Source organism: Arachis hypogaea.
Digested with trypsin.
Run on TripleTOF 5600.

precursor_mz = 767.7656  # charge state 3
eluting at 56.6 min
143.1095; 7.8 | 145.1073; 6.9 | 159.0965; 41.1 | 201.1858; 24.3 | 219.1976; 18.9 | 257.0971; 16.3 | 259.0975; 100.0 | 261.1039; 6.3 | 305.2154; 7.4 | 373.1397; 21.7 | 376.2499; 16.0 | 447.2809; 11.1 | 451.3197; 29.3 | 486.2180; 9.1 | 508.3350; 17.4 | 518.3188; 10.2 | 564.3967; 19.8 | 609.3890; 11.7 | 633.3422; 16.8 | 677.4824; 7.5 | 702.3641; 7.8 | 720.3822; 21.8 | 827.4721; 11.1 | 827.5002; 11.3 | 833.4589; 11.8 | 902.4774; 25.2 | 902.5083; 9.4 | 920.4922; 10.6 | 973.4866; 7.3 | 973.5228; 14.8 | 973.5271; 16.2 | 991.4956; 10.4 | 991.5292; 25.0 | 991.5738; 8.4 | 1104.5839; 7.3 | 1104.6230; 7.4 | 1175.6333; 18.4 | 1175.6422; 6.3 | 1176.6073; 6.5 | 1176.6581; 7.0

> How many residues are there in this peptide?
The peptide has 17 residues.

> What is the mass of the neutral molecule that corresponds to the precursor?
2300.275 Da, i.e. (m/z − 1.00728) × 3.

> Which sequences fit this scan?
[iTRAQ8plex]-AAADSLSALAWIAFTGK[iTRAQ8plex] (prob. 99%)

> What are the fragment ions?
b1: 376.2499
b2: 447.2809
y1: 451.3197
y2: 508.3350
b3: 518.3188
y3: 609.3890
b4: 633.3422
b5-H2O: 702.3641
b5: 720.3822
y5: 827.5002
b6: 833.4589
b7-H2O: 902.4774
b7: 920.4922
b8-H2O: 973.5271
b8: 991.5292
b9: 1104.6230
b10: 1175.6422

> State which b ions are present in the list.
b1, b2, b3, b4, b5, b6, b7, b8, b9 and b10.

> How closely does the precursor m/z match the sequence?
Computed m/z 767.7736, giving -10.4 ppm error.

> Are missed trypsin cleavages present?
No missed sites.

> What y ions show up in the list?
y1, y2, y3 and y5.